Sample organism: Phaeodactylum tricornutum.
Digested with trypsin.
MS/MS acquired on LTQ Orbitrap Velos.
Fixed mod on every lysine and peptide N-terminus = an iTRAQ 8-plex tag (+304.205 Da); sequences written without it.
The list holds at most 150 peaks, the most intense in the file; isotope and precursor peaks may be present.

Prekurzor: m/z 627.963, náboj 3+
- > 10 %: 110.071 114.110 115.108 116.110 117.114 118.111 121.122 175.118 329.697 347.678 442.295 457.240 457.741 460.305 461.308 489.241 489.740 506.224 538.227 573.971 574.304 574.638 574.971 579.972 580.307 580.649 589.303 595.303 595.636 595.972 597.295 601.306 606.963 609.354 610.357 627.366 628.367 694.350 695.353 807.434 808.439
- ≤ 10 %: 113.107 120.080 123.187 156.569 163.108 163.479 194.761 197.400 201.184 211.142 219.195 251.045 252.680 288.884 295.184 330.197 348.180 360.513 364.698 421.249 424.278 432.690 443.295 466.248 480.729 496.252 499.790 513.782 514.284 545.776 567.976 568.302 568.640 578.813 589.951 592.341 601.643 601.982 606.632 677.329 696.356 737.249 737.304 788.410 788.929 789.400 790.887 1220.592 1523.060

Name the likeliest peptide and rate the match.
RQS[Phospho]M[Oxidation]GDIPTSSFR [99%]

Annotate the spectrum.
{"113.107": "tag reporter", "114.110": "tag reporter", "115.108": "tag reporter", "116.110": "tag reporter", "117.114": "tag reporter", "118.111": "tag reporter", "121.122": "tag reporter", "175.118": "y_1", "295.184": "b_2(2+)", "329.697": "b_3-H3PO4(2+)", "330.197": "b_3-H3PO4(2+) isotope", "347.678": "y_6(2+)", "348.180": "y_6(2+) isotope", "489.241": "b_6-H3PO4(2+)", "489.740": "b_6-H3PO4(2+) isotope", "496.252": "y_4", "538.227": "b_6(2+)", "545.776": "b_7-H3PO4(2+)", "595.303": "precursor-H3PO4(3+)", "595.636": "precursor-H3PO4(3+) isotope", "595.972": "precursor-H3PO4(3+) 2nd isotope", "597.295": "y_5", "606.632": "precursor-CH4SO(3+)", "606.963": "precursor-CH4SO(3+) isotope", "677.329": "y_6-NH3", "694.350": "y_6", "695.353": "y_6 isotope", "696.356": "y_6 2nd isotope", "807.434": "y_7", "808.439": "y_7 isotope"}